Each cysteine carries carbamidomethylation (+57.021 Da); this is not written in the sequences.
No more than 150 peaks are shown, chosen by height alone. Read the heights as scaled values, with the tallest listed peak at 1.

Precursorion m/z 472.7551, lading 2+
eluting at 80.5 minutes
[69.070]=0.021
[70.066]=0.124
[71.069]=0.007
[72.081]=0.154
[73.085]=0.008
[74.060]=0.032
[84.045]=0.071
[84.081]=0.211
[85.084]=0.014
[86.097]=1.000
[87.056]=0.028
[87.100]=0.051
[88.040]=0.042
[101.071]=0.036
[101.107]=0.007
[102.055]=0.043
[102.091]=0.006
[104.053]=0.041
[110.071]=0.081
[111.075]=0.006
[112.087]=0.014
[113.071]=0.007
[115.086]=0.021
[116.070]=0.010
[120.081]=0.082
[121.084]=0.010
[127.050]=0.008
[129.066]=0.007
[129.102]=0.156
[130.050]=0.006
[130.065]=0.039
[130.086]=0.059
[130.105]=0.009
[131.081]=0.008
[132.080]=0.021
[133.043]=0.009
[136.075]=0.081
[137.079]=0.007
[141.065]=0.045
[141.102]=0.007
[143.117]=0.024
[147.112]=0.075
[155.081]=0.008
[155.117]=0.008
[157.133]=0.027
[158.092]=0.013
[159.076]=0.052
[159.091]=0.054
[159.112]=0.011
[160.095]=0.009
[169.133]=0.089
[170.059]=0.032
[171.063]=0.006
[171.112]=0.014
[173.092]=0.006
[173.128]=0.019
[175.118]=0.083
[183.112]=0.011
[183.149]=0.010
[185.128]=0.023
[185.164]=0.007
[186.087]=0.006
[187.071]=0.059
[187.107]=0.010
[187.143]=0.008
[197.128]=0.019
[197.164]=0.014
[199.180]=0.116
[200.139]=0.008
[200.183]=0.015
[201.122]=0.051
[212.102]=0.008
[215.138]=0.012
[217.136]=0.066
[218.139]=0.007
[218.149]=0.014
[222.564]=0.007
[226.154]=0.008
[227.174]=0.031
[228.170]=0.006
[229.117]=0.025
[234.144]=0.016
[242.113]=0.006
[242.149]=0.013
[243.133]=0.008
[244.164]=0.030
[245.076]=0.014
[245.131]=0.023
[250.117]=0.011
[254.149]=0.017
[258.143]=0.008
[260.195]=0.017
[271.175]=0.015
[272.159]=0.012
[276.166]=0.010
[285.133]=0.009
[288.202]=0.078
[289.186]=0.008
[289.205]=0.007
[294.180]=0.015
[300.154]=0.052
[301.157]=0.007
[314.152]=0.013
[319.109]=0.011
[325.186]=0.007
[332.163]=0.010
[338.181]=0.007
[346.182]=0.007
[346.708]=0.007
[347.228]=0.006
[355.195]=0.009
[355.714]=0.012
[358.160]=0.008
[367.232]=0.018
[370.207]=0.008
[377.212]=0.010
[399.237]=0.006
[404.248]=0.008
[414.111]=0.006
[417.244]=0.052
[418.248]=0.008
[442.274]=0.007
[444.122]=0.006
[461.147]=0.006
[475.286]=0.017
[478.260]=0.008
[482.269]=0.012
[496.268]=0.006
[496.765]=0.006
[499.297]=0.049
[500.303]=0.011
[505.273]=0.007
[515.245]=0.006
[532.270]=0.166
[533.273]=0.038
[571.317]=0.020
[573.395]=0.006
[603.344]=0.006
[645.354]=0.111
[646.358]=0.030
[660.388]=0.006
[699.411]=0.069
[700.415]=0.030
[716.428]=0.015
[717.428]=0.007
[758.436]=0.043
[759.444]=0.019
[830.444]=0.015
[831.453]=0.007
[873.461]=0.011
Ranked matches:
1. ADLIDEIR: very high
Monoisotopic mass: 943.4975 Da
Error: -1.9 ppm
Share of listed intensity explained: 48%
Cleavages seen: 7 of 7
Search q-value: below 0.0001
Source protein: histidine--tRNA ligase (HARS1, A0A671VA55)
Protein's organism: Sparus aurata
Measured neutral mass: 943.496 Da
Residues the ladder does not order: none
Fragment assignments:
y1: 175.118
y2: 288.202
y3: 417.244
y4: 532.270
y5: 645.354
y6: 758.436
y7: 873.461
b2: 187.071
b3: 300.154
y1-NH3: 158.092
y2-NH3: 271.175
y3-H2O: 399.237
y4-NH3: 515.245
a2: 159.076
a3: 272.159
internal LI-CO: 199.180
internal DL-CO: 201.122
internal EI-CO: 215.138
internal LI: 227.174
internal DL: 229.117
internal EI: 243.133
internal DE: 245.076
internal IDE: 358.160
imm E-H2O: 84.045
imm L/I: 86.097
imm D: 88.040
imm E: 102.055
imm R-NH3: 112.087
imm L/I iso1: 87.100
internal LI-CO iso1: 200.183
y2 iso1: 289.205
b3 iso1: 301.157
y3 iso1: 418.248
y4 iso1: 533.273
y5 iso1: 646.358
y6 iso1: 759.444

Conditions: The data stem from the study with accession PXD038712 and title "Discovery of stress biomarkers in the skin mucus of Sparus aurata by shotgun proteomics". In terms of species, the sample is from Sparus aurata. Sample details: material: skin mucus; treatment: hypoxia. Protein cleavage by trypsin. Acquisition was done on Q Exactive.